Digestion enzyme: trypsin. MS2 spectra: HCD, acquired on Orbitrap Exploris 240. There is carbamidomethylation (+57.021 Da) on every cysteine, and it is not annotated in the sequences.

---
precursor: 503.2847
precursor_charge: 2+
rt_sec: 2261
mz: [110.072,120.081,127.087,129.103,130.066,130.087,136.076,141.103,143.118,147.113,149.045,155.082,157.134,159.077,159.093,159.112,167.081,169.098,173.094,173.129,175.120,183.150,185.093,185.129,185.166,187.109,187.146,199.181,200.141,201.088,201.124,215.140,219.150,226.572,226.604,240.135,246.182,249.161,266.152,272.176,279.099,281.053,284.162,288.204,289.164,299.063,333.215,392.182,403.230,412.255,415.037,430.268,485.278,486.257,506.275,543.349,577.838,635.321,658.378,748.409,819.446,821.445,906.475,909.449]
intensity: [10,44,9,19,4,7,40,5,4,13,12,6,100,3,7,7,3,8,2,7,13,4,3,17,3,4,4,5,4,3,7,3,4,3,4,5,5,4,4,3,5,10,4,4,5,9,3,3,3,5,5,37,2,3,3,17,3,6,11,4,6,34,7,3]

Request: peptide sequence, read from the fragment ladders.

Neutral mass 1004.555 Da (precursor m/z 503.2847, 2+).

The y ions, taken from the C-terminus, build up from water plus a proton (19.018):
y1 147.113: +128.095 = K
y2 246.182: +99.069 = V
y3 333.215: +87.033 = S
y4 430.268: +97.053 = P
y5 543.349: +113.081 = L/I
y6 658.378: +115.029 = D
y7 821.445: +163.067 = Y
From the final y ion to the full peptide (MH+): 184.12 = a gap consistent with A + L/I

Reading, N- to C-terminus: {184.12}YDLPSVK (unresolved stretches are given as masses). Each L may be isoleucine.

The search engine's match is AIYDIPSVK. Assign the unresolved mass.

AI accounts for the 184.12 gap (calc. 184.121).
Total: 1004.554 Da calculated, 1004.555 Da from the precursor.

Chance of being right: 0.99
What each peak is: y1 +K (147.113); y2 +V (246.182); y3 +S (333.215); y4 +P (430.268); y5 +I (543.349); y5(2+) (272.176); y6 +D (658.378); y7 +Y (821.445); b2 +AI (185.129); y1-18 (129.103); y1-17 (130.087); y4-18 (412.255); a2 (157.134); internal-SV-28 (159.112); internal-PS-18 (167.081); internal-SV-18 (169.098); internal-PS (185.093); internal-SV (187.109); internal-PSV-18 (266.152); internal-YD (279.099); internal-PSV (284.162); internal-IYD (392.182); imm. Y (136.076)